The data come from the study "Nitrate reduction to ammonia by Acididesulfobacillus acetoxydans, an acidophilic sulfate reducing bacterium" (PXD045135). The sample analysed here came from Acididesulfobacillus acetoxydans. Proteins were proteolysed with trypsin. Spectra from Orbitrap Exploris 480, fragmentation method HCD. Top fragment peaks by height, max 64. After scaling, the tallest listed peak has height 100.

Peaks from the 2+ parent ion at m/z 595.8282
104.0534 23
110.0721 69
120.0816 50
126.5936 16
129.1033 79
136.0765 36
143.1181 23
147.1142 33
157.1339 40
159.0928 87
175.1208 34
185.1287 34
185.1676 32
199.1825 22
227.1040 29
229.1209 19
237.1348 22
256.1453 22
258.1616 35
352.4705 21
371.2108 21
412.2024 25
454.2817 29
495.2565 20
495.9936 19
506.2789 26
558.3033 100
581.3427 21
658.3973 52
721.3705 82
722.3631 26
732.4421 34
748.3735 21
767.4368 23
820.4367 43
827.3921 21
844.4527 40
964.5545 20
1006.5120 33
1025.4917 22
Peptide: LAWVYPWQK 99%
Calculated mass: 1189.6284 Da
Precursor error: +11.3 ppm
Cleavages seen: 5 of 8
Protein: ATP-dependent helicase/nuclease subunit A (addA, A0A8S0XXK1)
Location: 1217-1225
Neutral mass: 1189.642 Da
Order taken from the database: L1-A2, P6-Q8
Matched peaks: 558.30 (y4); 159.09 (imm W); 721.37 (y5); 129.10 (y1-H2O); 820.44 (y6); 157.13 (a2); 136.08 (imm Y); 185.13 (b2); 147.11 (y1); 1006.51 (y7); 371.21 (b3); 495.26 (y7-NH3²⁺)